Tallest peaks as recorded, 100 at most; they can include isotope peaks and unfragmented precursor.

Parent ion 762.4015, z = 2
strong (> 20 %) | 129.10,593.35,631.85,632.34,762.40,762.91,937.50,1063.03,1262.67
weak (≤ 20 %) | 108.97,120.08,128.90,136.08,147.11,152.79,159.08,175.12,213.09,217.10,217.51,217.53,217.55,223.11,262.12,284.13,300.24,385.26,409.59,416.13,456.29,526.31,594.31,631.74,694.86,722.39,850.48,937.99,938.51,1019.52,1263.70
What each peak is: 175.12 y1, 385.26 y3, 456.29 y4, 593.35 y5, 722.39 y6, 850.48 y7, 937.50 y8, 1262.67 y11, 631.85 y11(2+), 262.12 b2, 762.40 prec(2+), 213.09 internal PD, 120.08 immonium F, 632.34 y11(2+)+i, 938.51 y8+i
Call: FNPDLSKEHAPIR
Reliability: firm, 99%
Molecular formula: C68H106N20O20; Monoisotopic mass: 1522.7892 Da; Share of listed intensity explained: 55%; Precursor neutral mass: 1522.788 Da

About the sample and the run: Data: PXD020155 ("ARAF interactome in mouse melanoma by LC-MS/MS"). The biological material was derived from Mus musculus. The study asks which proteins bind ARAF in NRAS-mutated mouse melanoma cells. Endogenous ARAF was immunoprecipitated from ARAF-only cells (BRAF and CRAF double knockout, 5 replicates) and from control cells with shRNA knockdown of ARAF (4 replicates). The immune complexes were compared by label-free quantitative LC-MS/MS. NP40 lysis; anti-ARAF immunoprecipitation with protein-A magnetic beads; on-bead trypsin/LysC digestion; C18 StageTip desalting; nanoLC on a 50 cm C18 column; Q Exactive HF-X, data-dependent top-20 HCD, label-free. Protease: trypsin. The fragmentation method was HCD, and the measurements were made on Q Exactive HF-X.